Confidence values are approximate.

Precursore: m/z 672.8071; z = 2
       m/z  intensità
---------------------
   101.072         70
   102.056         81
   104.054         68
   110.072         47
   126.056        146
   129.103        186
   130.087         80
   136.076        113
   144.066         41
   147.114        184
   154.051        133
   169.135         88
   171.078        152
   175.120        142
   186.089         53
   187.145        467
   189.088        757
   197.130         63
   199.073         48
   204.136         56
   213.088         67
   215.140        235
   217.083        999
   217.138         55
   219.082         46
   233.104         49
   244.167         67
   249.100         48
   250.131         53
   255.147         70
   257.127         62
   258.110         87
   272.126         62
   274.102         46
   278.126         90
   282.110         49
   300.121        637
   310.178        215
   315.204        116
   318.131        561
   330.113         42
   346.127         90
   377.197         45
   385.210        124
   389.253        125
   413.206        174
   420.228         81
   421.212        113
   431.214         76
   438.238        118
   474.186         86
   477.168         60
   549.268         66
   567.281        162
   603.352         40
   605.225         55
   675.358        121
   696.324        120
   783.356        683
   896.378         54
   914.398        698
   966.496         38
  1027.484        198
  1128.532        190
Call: SETLMSEEQYK
Certainty: 99%
Alternatives: none
PTMs: none
Elemental formula: C56H89N13O23S
Share of listed intensity explained: 77%
Backbone bonds with an ion: 9 of 10
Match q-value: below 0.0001
Measured neutral mass: 1343.600 Da
Order taken from the database: S1-E2
Matched peaks:
217.083 → b2+
189.088 → a2+
914.398 → y7+
783.356 → y6+
300.121 → b3-H2O+
318.131 → b3+
187.145 → int. TL-CO
215.140 → int. TL
310.178 → y2+
1027.484 → y8+
1128.532 → y9+
129.103 → y1-H2O+
147.114 → y1+
413.206 → b4-H2O+
567.281 → y4+
696.324 → y5+
438.238 → y3+
136.076 → Imm-Y
421.212 → y3-NH3+
346.127 → int. SEE
258.110 → int. EQ
474.186 → int. SEEQ
102.056 → Imm-E
420.228 → y3-H2O+
130.087 → y1-NH3+
431.214 → b4+
101.072 → Imm-Q
104.054 → Imm-M
549.268 → y4-H2O+
197.130 → int. TL-H2O
477.168 → int. MSEE
199.073 → b2-H2O+
219.082 → int. MS

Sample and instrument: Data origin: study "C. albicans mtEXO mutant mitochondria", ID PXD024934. The specimen is from Candida albicans. The sample: material: isolated mitochondria; extract: FASP trypsin digest. Proteins were proteolysed with trypsin. Fragment spectra were generated by HCD and measured on LTQ Orbitrap Elite.